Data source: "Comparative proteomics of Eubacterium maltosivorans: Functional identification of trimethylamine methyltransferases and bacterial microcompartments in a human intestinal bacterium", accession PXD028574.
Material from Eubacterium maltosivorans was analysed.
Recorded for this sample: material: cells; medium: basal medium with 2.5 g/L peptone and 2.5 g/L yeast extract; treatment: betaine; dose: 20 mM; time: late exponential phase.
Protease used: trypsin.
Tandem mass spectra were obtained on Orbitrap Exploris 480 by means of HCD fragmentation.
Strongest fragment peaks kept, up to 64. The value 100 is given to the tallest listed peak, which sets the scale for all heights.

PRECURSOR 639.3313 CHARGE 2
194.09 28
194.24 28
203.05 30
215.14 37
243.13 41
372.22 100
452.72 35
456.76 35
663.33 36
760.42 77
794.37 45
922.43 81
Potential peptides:
  ELIQMYQPGAK 90%
PTMs: none | Chemical formula: C57H92N14O17S | Error: -0.4 ppm | Matched intensity: 45% | Cleavages seen: 3 of 10 | Source protein: Xaa-Pro aminopeptidase (CPZ25_007740, A0A4P9C997) | Location: 291-301 | Measured neutral mass: 1276.648 Da | Residues the ladder does not order: E1-L2, Q4-Q7, P8-K11
Peaks accounted for:
194.09 28 <?>
194.24 28 <?>
203.05 30 <?>
215.14 37 <a2>
243.13 41 <b2>
372.22 100 <y4>
452.72 35 <?>
456.76 35 <?>
663.33 36 <?>
760.42 77 <?>
794.37 45 <?>
922.43 81 <y8>